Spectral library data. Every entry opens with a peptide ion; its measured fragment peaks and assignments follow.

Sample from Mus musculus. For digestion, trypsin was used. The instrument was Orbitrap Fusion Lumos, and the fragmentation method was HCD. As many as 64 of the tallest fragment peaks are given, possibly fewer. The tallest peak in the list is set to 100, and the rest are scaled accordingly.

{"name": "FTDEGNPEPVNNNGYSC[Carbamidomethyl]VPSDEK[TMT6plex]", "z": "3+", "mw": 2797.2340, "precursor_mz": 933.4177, "data": [[120.081, 3, "immonium F"], [136.075, 6, "immonium Y"], [169.133, 3, "int(PV-CO)"], [176.107, 2], [178.204, 7], [197.128, 2, "int(PV)"], [217.081, 2, "int(TD)"], [221.128, 2, "a2"], [227.102, 5, "int(PE)"], [229.093, 2, "int(NN)"], [230.170, 9, "cleaved tag"], [232.111, 2], [245.077, 3, "int(DE)"], [248.070, 2, "int(SC[Carbamidomethyl])"], [249.123, 2, "b2"], [300.119, 2, "int(PSD)"], [301.115, 2, "int(EGN)"], [302.098, 2, "int(DEG)"], [311.171, 4, "int(PVN)"], [324.155, 2, "int(PEP)"], [346.140, 2, "b3-H2O"], [364.150, 2, "b3"], [376.276, 10, "y1"], [402.719, 7, "y5++"], [416.141, 2, "int(DEGN)"], [423.223, 2, "int(PEPV)"], [425.214, 2, "int(PVNN)"], [487.308, 2, "y2-H2O"], [493.193, 1, "b4"], [505.318, 20, "y2"], [518.199, 2], [522.230, 2], [539.258, 2, "int(PVNNN)"], [550.213, 2, "b5"], [562.226, 2], [579.252, 2], [590.246, 2], [596.278, 3, "int(PVNNNG)"], [601.225, 2], [619.235, 2], [620.345, 10, "y3"], [629.220, 2], [634.283, 2], [646.246, 2, "b6-H2O"], [647.230, 4, "b6-NH3"], [651.310, 2, "int(PEPVNN)"], [664.257, 5, "b6"], [689.366, 2, "y4-H2O"], [707.377, 16, "y4"], [714.321, 3], [731.348, 2], [786.419, 4, "y5-H2O"], [803.428, 3], [804.430, 100, "y5"], [822.374, 3], [872.342, 2, "b8-H2O"], [873.326, 3, "b8-NH3"], [890.352, 4, "b8"], [897.384, 2], [903.497, 7, "y6"], [1063.527, 4, "y7"], [1150.560, 7, "y8"], [1313.620, 2, "y9"], [1370.646, 2, "y10"]]}
P(correct): 0.99

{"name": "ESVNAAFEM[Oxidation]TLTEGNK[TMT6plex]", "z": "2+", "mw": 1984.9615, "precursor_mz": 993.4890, "data": [[120.081, 15, "immonium F"], [158.092, 7, "int(NA-CO)"], [178.201, 64], [178.209, 9], [186.087, 28, "int(NA)"], [189.087, 7, "a2"], [199.071, 18, "b2-H2O"], [214.119, 19, "int(VN)"], [217.082, 13, "b2"], [230.170, 84, "cleaved tag"], [243.097, 8], [252.134, 8], [257.125, 20, "int(NAA)"], [270.109, 6, "int(TEG-H2O)"], [277.118, 12, "int(FE)"], [280.129, 9], [285.156, 10, "int(VNA)"], [288.119, 8, "int(TEG)"], [298.140, 12, "b3-H2O"], [301.151, 10, "int(SVN)"], [311.171, 12], [354.177, 7], [360.123, 7], [367.161, 10], [372.188, 10, "int(SVNA)"], [376.276, 47, "y1"], [412.183, 14, "b4-H2O"], [413.166, 7, "b4-NH3"], [424.154, 7, "int(FEM[Oxidation])"], [425.214, 7], [456.210, 7], [465.210, 7], [483.220, 43, "b5-H2O"], [490.319, 20, "y2"], [501.231, 10, "b5"], [507.191, 7], [547.340, 100, "y3"], [554.257, 7, "b6-H2O"], [658.372, 9, "y4-H2O"], [673.914, 7], [676.382, 54, "y4"], [759.420, 8, "y5-H2O"], [777.430, 90, "y5"], [890.513, 45, "y6"], [973.546, 6, "y7-H2O"], [974.545, 8], [991.562, 33, "y7"], [1057.588, 8], [1074.598, 37, "y8-CH4SO"], [1075.601, 38, "y8-CH4SO 13C"], [1117.604, 7], [1138.595, 7, "y8"], [1185.631, 8], [1186.630, 14], [1203.639, 31, "y9-CH4SO"], [1204.643, 45, "y9-CH4SO 13C"], [1268.642, 10], [1333.698, 9], [1350.708, 27, "y10-CH4SO"], [1351.710, 62], [1415.710, 10], [1421.744, 14, "y11-CH4SO"], [1422.748, 29], [1493.782, 6]]}
P(correct): 0.99

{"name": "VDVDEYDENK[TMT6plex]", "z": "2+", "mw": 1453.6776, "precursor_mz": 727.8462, "data": [[136.076, 12, "immonium Y"], [169.097, 12], [178.202, 4], [187.108, 36, "a2"], [215.103, 65, "b2"], [217.082, 10, "int(DE-CO)"], [230.170, 45, "cleaved tag"], [245.077, 39, "int(DE)"], [247.108, 4], [265.118, 3, "int(EY-CO)"], [268.166, 3], [275.103, 4, "int(EY-H2O)"], [279.098, 3, "int(YD)"], [293.113, 2, "int(EY)"], [298.140, 2], [299.124, 6], [305.150, 2], [312.119, 2], [313.244, 4], [314.171, 5, "b3"], [316.150, 2], [326.135, 3, "int(VDE-H2O)"], [330.130, 19, "int(DVD)"], [330.270, 5], [333.145, 5], [344.145, 12, "int(VDE)"], [362.135, 4], [372.140, 2], [376.276, 36, "y1"], [378.166, 3], [390.130, 6, "int(DEY-H2O)"], [408.140, 9, "int(DEY)"], [429.198, 10, "b4"], [431.178, 3], [441.162, 3], [459.172, 16, "int(DVDE)"], [461.203, 2], [473.292, 8, "y2-NH3"], [490.319, 55, "y2"], [505.157, 3], [513.219, 2], [523.167, 4, "int(DEYD)"], [547.240, 3], [558.241, 2, "b5"], [601.351, 19, "y3-H2O"], [602.335, 6, "y3-NH3"], [619.361, 68, "y3"], [622.236, 2], [689.367, 2], [699.351, 2], [716.378, 6, "y4-H2O"], [717.362, 9, "y4-NH3"], [734.388, 100, "y4"], [744.373, 2], [879.440, 4, "y5-H2O"], [880.425, 4, "y5-NH3"], [897.451, 81, "y5"], [1008.483, 12, "y6-H2O"], [1026.493, 30, "y6"], [1123.509, 5, "y7-H2O"], [1124.494, 5, "y7-NH3"], [1141.520, 45, "y7"], [1240.589, 5, "y8"], [1355.614, 4, "y9"]]}
P(correct): 0.99

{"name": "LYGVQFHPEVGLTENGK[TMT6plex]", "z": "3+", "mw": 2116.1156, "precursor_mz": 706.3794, "data": [[120.081, 19, "immonium F"], [136.076, 44, "immonium Y"], [171.113, 19], [178.202, 41], [195.113, 6], [199.108, 20], [199.180, 7], [202.082, 5], [212.066, 5], [216.134, 49], [217.134, 9], [227.102, 8], [230.077, 25], [230.170, 34, "cleaved tag"], [235.119, 5], [245.095, 7], [245.128, 9], [249.160, 27, "a2"], [277.155, 6, "b2"], [285.135, 5], [285.156, 6, "int(GVQ)"], [314.186, 5], [334.176, 7, "b3"], [342.181, 17], [343.161, 7], [365.736, 17], [376.276, 47, "y1"], [413.194, 5, "int(QFH)"], [433.297, 24, "y2"], [439.271, 10], [463.308, 6], [473.328, 86], [475.344, 9], [520.329, 18], [530.314, 5, "y3-NH3"], [535.823, 6], [536.324, 90], [541.289, 6], [547.340, 28, "y3"], [562.376, 20], [570.287, 5], [586.412, 14], [619.397, 8], [633.414, 9], [676.381, 11, "y4"], [688.302, 9], [712.455, 5], [729.463, 8], [730.466, 100], [771.492, 8], [777.429, 9, "y5"], [778.433, 10], [787.371, 9], [799.487, 8], [877.534, 22], [900.456, 9], [914.507, 5], [948.538, 5], [974.586, 36], [1071.638, 23], [1117.645, 47], [1255.682, 6, "y10-NH3"], [1272.700, 6, "y10"], [1273.701, 16]]}
P(correct): 0.99

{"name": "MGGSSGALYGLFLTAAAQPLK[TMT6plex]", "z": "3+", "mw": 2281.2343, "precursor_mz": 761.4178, "data": [[120.081, 22, "immonium F"], [136.076, 8, "immonium Y"], [143.081, 3, "int(AA)"], [169.097, 5], [178.203, 18], [197.128, 4], [200.103, 3, "int(AQ)"], [226.119, 3, "int(QP)"], [230.170, 17, "cleaved tag"], [233.165, 3], [240.134, 4], [244.129, 3, "int(TAA)"], [293.710, 6, "y3++"], [310.140, 5], [318.181, 3, "int(GLF)"], [344.197, 11], [348.734, 5], [376.276, 44, "y1"], [381.214, 3], [409.208, 3], [428.776, 3, "y6++"], [463.309, 3], [473.328, 3], [480.265, 3], [489.360, 20, "y2"], [504.335, 9], [530.204, 3, "b7-H2O"], [551.303, 10], [585.409, 3], [586.413, 100, "y3"], [597.270, 3], [616.276, 4], [617.419, 5], [643.287, 3, "b8-H2O"], [650.371, 19], [661.298, 5, "b8"], [677.367, 3], [682.359, 3], [687.351, 3], [688.456, 4], [696.460, 5, "y4-H2O"], [697.444, 13, "y4-NH3"], [710.354, 3], [714.471, 6, "y4"], [749.440, 8], [767.376, 7], [782.403, 3], [785.508, 9, "y5"], [806.461, 29], [824.361, 3, "b9"], [856.545, 29, "y6"], [863.371, 4, "b10-H2O"], [877.535, 4], [881.382, 12, "b10"], [901.484, 3], [905.529, 12], [927.582, 3, "y7"], [935.465, 10], [966.471, 3, "a11"], [976.457, 8, "b11-H2O"], [994.466, 19, "b11"], [1123.525, 4, "b12-H2O"], [1141.536, 10, "b12"], [1142.629, 3]]}
P(correct): 0.99